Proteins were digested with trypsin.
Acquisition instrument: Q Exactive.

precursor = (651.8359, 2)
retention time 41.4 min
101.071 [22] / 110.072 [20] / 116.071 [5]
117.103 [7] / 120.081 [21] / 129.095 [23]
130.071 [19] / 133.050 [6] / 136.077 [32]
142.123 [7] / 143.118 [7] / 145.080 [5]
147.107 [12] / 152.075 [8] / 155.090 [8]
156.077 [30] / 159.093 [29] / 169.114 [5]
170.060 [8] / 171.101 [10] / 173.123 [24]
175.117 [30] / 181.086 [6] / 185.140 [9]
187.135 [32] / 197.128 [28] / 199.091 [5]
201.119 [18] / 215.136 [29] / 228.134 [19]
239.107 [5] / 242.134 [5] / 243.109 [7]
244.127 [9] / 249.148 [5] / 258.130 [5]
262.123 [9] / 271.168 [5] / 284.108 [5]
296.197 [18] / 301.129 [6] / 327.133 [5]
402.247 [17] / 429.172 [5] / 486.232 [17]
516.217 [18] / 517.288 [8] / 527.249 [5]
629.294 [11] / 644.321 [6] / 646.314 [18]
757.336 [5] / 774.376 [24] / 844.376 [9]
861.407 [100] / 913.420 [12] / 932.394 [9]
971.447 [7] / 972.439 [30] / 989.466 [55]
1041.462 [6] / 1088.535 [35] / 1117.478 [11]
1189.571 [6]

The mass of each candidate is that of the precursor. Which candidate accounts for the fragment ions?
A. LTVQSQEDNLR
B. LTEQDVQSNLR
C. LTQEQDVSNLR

The answer is A. Matches (b and y ions) = 9 for A, 5 for B and 5 for C.

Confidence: 99%
Fragment assignments: 101.071 -> imm Q, 175.117 -> y1, 197.128 -> b2-H2O, 215.136 -> b2, 228.134 -> int. VQ, 296.197 -> b3-H2O, 402.247 -> y3, 486.232 -> y8-H2O 2+, 629.294 -> y5-NH3, 646.314 -> y5, 774.376 -> y6, 844.376 -> y7-NH3, 861.407 -> y7, 971.447 -> y8-H2O, 972.439 -> y8-NH3, 989.466 -> y8, 1088.535 -> y9, 1189.571 -> y10